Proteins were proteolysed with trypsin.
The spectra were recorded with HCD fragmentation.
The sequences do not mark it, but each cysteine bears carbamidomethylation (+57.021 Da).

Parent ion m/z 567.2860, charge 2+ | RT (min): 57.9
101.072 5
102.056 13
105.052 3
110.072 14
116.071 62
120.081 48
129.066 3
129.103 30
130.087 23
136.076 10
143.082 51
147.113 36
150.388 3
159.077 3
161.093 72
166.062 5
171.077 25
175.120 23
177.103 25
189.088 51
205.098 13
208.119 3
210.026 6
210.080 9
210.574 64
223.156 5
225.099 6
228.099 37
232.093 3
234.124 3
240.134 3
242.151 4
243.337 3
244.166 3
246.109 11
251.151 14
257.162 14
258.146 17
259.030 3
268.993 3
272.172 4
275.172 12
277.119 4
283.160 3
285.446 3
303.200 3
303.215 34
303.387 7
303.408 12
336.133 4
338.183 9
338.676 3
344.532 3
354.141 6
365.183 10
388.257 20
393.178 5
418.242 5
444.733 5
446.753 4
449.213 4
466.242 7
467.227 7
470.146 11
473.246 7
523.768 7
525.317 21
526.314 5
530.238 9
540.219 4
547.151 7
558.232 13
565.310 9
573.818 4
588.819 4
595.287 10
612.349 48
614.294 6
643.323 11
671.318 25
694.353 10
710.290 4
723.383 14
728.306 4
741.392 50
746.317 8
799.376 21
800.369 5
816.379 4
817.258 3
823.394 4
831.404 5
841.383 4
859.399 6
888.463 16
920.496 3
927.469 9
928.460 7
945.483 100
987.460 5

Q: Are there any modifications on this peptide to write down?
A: Modifications to report: none.

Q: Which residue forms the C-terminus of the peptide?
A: K, lysine.

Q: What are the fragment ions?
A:
y1 +K	147.113
y2 +Q	275.172
y3 +L	388.257
y4 +H	525.317
y5 +S	612.349
y6 +E	741.392
y7 +F	888.463
y7^2	444.733
y8 +G	945.483
y8^2	473.246
y9^2 +T	523.768
b2 +ST	189.088
b3 +G	246.109
b4 +F	393.178
b7 +ESH	746.317
b8 +L	859.399
b9 +Q	987.460
y1-H2O	129.103
y1-NH3	130.087
y2-H2O	257.162
y2-NH3	258.146
y6-H2O	723.383
y8-H2O	927.469
y8-NH3	928.460
b2-H2O	171.077
b3-H2O	228.099
b7-H2O	728.306
b8-H2O	841.383
a2	161.093
a4	365.183
a8	831.404
internal TG	159.077
internal GF-CO	177.103
internal GF	205.098
internal HL-CO	223.156
internal SH	225.099
internal LQ	242.151
internal HL	251.151
internal FE	277.119
internal ESH-H2O	336.133
internal SHL	338.183
internal ESH	354.141
internal SHLQ	466.242
internal ESHL	467.227
imm. Q	101.072
imm. E	102.056
imm. H	110.072
imm. F	120.081

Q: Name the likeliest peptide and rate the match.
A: STGFESHLQK (almost certain)

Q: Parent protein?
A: IP04554p (Q4QPU9), residues 32 to 41; it is shared, with other genes numbering 1.

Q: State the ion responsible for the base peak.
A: Ion: y8. m/z: 945.483. Corresponds to the last 8 residues (GFESHLQK), charge 1+.

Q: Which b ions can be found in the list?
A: b2, b3, b4, b7, b8 and b9.